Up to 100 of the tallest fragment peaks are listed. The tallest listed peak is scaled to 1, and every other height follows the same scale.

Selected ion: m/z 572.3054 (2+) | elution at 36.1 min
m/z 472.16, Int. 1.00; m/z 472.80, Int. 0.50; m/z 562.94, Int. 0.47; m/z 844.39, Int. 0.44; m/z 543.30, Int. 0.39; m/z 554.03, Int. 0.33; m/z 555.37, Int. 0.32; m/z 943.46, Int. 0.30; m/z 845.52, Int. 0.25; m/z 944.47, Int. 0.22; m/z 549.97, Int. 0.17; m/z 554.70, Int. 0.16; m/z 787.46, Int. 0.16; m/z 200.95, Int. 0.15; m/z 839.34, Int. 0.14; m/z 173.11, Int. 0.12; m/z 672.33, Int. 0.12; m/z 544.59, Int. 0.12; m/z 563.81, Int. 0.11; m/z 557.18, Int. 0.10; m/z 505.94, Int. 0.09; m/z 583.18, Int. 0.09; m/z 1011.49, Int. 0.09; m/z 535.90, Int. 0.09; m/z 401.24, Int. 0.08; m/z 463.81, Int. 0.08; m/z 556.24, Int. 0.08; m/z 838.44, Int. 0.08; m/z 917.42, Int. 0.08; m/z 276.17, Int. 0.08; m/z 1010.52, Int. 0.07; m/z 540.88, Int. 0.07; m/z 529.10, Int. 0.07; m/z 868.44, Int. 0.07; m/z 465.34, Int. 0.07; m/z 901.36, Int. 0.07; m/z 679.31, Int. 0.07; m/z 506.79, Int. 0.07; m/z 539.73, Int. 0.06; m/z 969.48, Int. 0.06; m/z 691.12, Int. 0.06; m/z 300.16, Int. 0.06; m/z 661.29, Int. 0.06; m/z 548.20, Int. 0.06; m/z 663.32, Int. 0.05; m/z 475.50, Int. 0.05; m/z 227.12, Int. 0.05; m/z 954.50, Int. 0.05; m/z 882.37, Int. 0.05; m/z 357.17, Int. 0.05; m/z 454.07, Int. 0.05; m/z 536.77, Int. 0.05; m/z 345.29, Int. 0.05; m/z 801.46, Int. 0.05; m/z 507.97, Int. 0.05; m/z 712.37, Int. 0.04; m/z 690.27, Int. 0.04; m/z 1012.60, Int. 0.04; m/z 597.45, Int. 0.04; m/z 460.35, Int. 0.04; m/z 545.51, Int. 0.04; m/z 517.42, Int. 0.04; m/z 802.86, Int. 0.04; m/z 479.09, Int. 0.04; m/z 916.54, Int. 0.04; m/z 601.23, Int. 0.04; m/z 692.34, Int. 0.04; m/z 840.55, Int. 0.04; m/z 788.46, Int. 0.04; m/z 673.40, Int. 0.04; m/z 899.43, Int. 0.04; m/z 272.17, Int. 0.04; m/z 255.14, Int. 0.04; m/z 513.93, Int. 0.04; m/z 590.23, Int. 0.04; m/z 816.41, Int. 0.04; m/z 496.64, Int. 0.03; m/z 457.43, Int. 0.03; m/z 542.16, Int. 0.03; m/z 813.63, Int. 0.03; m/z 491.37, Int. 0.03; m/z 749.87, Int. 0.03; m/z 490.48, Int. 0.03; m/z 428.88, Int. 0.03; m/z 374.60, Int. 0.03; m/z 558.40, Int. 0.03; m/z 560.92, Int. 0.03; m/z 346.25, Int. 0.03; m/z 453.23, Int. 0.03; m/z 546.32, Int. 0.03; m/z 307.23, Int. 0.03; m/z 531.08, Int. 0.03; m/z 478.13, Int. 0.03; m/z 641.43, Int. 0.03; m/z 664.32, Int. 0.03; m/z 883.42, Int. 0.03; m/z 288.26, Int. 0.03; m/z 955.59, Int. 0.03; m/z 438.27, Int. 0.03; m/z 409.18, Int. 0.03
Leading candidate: SIVGDEPGITR, 99%
Elemental formula: C48H82N14O18; Precursor mass error: +2.7 ppm; Intensity explained: 44%; Bond coverage: 7 of 10; Order taken from the database: S1-I2, P7-I9
Ions assigned:
173.11  a2
200.95  b2
276.17  y2
300.16  b3
357.17  b4
472.16  b5
543.30  y5
562.94  parent-H2O²⁺
583.18  b6-H2O
601.23  b6
672.33  y6
673.40  y6 isotope
787.46  y7
788.46  y7 isotope
844.39  y8
845.52  y8 isotope
868.44  b9
943.46  y9
944.47  y9 isotope
969.48  b10

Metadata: The sample was obtained from Granulicella sp. The sample: strain: WH15; genome: CP042596; material: cells (cytosolic protein extract); time: day 4 of growth; medium: PSYL5 medium. Proteolysis: trypsin. MS/MS on LTQ Orbitrap Velos, fragmentation by CID. Fragments were measured at unit resolution, so match them within 0.5 m/z.